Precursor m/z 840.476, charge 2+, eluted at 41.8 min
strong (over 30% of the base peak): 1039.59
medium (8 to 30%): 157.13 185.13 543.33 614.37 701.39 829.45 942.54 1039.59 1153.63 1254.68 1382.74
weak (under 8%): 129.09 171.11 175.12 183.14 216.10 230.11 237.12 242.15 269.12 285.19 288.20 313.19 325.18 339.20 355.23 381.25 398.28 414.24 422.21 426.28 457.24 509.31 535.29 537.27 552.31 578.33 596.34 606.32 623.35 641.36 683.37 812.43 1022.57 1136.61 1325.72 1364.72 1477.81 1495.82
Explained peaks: 175.12 is y(1), 288.20 is y(2), 543.33 is y(5), 614.37 is y(6), 701.39 is y(7), 829.45 is y(8), 942.54 is y(9), 1039.59 is y(10), 1153.63 is y(11), 1254.68 is y(12), 1325.72 is y(13), 1382.74 is y(14), 1495.82 is y(15), 185.13 is b(2), 355.23 is b(4), 641.36 is b(7), 812.43 is y(8)-NH3, 1022.57 is y(10)-NH3, 1136.61 is y(11)-NH3, 1364.72 is y(14)-H2O, 1477.81 is y(15)-H2O, 509.31 is b(6)-H2O, 623.35 is b(7)-H2O, 157.13 is a(2), 171.11 is int. LG, 216.10 is int. TN, 230.11 is int. GAT, 242.15 is int. LQ, 339.20 is int. PLQ
Putative IDs: {"AILGATNPLQSAPGTIR": "99%"}
PTMs: none | Formula: C73H126N22O23 | Backbone bonds with an ion: 13 of 16 | Observed mass: 1678.937 Da

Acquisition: Protease for the digest: trypsin.